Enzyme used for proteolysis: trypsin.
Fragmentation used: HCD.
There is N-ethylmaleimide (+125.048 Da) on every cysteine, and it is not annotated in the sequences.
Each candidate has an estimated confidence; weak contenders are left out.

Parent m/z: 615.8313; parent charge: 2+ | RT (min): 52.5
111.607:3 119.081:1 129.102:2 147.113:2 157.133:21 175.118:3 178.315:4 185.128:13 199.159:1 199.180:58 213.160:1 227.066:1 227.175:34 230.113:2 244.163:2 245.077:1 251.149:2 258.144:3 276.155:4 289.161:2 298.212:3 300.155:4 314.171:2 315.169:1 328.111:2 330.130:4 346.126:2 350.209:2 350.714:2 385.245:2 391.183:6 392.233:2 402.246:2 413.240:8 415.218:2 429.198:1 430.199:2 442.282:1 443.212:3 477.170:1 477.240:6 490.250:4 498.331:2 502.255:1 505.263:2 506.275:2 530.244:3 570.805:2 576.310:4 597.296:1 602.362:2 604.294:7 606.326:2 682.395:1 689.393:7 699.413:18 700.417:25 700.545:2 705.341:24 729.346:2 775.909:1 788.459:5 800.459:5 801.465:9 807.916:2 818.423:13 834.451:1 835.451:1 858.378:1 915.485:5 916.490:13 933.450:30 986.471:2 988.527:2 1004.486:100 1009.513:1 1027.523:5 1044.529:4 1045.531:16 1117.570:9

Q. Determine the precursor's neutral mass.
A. Mass (neutral) 1229.648 Da, computed as (m/z − 1.00728) × 2.

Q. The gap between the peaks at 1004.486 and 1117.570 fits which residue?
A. Gap 113.084: leucine or isoleucine (L/I), residue mass 113.084.

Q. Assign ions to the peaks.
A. {"1004.486": "y9+", "199.180": "a2+", "227.175": "b2+", "933.450": "y8+", "705.341": "y6+", "157.133": "int(LA-CO)", "185.128": "int(LA)", "818.423": "y7+", "1117.570": "y10+", "413.240": "b4+", "604.294": "y5+", "391.183": "y3+", "300.155": "int(LAD)", "276.155": "y2+", "490.250": "y4+", "298.212": "b3+", "258.144": "y2-H2O+", "129.102": "y1-H2O+", "986.471": "y9-H2O+", "147.113": "y1+", "385.245": "a4+", "245.077": "int(DE)", "227.066": "int(DE-H2O)"}

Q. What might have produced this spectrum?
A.
  LLADITNVDEK [0.99]